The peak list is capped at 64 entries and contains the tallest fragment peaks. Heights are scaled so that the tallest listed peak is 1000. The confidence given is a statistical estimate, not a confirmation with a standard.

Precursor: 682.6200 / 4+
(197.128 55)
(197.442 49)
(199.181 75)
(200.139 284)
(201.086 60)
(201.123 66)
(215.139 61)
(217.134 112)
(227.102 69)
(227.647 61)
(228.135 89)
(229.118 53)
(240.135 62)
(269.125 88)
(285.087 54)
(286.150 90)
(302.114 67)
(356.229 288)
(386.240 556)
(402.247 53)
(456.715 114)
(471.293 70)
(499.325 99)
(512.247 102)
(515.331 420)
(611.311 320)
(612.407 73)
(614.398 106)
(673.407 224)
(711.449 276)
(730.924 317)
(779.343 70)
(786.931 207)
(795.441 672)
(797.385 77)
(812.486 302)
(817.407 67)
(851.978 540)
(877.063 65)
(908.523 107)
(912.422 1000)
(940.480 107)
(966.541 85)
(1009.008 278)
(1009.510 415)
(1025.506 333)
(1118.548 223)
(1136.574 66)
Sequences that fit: {"ERPEVWDILEDVIREHPVLLNR": 0.99}
PTMs: none
Calculated monoisotopic mass: 2726.4504 Da
Error: +0.2 ppm
Share of listed intensity explained: 76%
Cleavages seen: 14 of 21
Organism: Myxococcus xanthus
Measured neutral mass: 2726.451 Da
Order not fixed by the main ion series: E1-R2, P3-E4, V12-E15, L20-R22
Interpreted peaks:
(197.128 55) internal PV
(197.442 49) ?
(199.181 75) ?
(200.139 284) internal LN-CO
(201.086 60) ?
(201.123 66) internal EV-CO
(215.139 61) ?
(217.134 112) ?
(227.102 69) internal PE
(227.647 61) ?
(228.135 89) internal LN
(229.118 53) internal EV
(240.135 62) ?
(269.125 88) b2-NH3
(285.087 54) ?
(286.150 90) b2
(302.114 67) internal WD
(356.229 288) y6++
(386.240 556) ?
(402.247 53) y3
(456.715 114) b7++
(471.293 70) ?
(499.325 99) ?
(512.247 102) b4
(515.331 420) y4
(611.311 320) b5
(612.407 73) ?
(614.398 106) y5
(673.407 224) y11++
(711.449 276) y6
(730.924 317) y12++
(779.343 70) ?
(786.931 207) y13-NH3++
(795.441 672) y13++
(797.385 77) b6
(812.486 302) ?
(817.407 67) ?
(851.978 540) y14++
(877.063 65) ?
(908.523 107) y15++
(912.422 1000) b7
(940.480 107) b15++
(966.541 85) ?
(1009.008 278) b16++
(1009.510 415) b16++ isotope
(1025.506 333) b8
(1118.548 223) ?
(1136.574 66) ?
Likely interfering peptide: EAGLVHEVVDSVEALLPAAK, charge 3, m/z 683.04; its peaks: b2 201.086, y4 386.240, y5 499.325, y6 612.407, y8 812.486

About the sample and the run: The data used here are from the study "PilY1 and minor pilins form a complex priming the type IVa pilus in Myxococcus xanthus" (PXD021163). The analysed material came from Myxococcus xanthus DK 1622. Sample details: strain: DK1622 derivative. Proteins were proteolysed with trypsin. Acquired on Q Exactive.